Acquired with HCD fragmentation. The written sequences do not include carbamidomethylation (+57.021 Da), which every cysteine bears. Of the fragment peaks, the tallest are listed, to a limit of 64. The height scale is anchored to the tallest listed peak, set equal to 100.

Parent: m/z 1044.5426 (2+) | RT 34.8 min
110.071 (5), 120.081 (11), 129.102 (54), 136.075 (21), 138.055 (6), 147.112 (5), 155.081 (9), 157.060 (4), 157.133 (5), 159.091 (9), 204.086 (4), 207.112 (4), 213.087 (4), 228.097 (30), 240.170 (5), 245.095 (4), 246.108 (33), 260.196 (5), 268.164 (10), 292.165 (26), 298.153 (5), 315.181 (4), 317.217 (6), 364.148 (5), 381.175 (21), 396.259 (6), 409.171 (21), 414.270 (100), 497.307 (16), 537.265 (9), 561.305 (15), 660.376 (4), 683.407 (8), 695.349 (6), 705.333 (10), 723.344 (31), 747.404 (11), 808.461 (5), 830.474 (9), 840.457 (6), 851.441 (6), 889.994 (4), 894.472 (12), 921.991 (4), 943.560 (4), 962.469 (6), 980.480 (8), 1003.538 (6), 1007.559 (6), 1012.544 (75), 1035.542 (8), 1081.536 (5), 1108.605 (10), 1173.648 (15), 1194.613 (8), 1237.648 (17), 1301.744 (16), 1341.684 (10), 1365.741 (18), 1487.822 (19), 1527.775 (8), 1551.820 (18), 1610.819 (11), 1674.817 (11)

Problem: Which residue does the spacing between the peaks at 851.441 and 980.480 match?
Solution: The step is 129.039; glutamate (E) has residue mass 129.043 and matches it.

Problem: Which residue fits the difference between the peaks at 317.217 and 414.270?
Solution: Delta = 97.053; match: proline (P) (residue mass 97.053).

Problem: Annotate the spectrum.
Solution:
m/z 147.112: y1
m/z 260.196: y2
m/z 317.217: y3
m/z 414.270: y4
m/z 561.305: y5
m/z 660.376: y6
m/z 747.404: y7
m/z 894.472: y8
m/z 1007.559: y9
m/z 1108.605: y10
m/z 1237.648: y11
m/z 1365.741: y12
m/z 1551.820: y13
m/z 840.457: y14++
m/z 921.991: y15++
m/z 246.108: b3
m/z 409.171: b4
m/z 537.265: b5
m/z 723.344: b6
m/z 851.441: b7
m/z 980.480: b8
m/z 1081.536: b9
m/z 1194.613: b10
m/z 1341.684: b11
m/z 1527.775: b13
m/z 1674.817: b14
m/z 129.102: y1-H2O
m/z 396.259: y4-H2O
m/z 497.307: y5-CH4SO
m/z 683.407: y7-CH4SO
m/z 830.474: y8-CH4SO
m/z 943.560: y9-CH4SO
m/z 1173.648: y11-CH4SO
m/z 1301.744: y12-CH4SO
m/z 1487.822: y13-CH4SO
m/z 808.461: y14-CH4SO++
m/z 889.994: y15-CH4SO++
m/z 157.060: b2-H2O
m/z 228.097: b3-H2O
m/z 705.333: b6-H2O
m/z 962.469: b8-H2O
m/z 1610.819: b14-CH4SO
m/z 381.175: a4
m/z 695.349: a6
m/z 1012.544: precursor-CH4SO++
m/z 1035.542: precursor-H2O++
m/z 155.081: PG internal
m/z 245.095: M(ox)P internal
m/z 268.164: PGL internal
m/z 292.165: YK internal
m/z 315.181: KW internal
m/z 120.081: immonium F
m/z 136.075: immonium Y
m/z 159.091: immonium W

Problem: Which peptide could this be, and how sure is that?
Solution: SSAYKWKETLFSVM(ox)PGLK
Estimated probability: 0.99

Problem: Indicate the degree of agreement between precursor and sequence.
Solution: That is an error of -2.6 ppm, since the calculated m/z is 1044.5454.

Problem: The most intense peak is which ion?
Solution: m/z 414.270 is labelled y4, which refers to the last 4 residues (PGLK), charge 1+.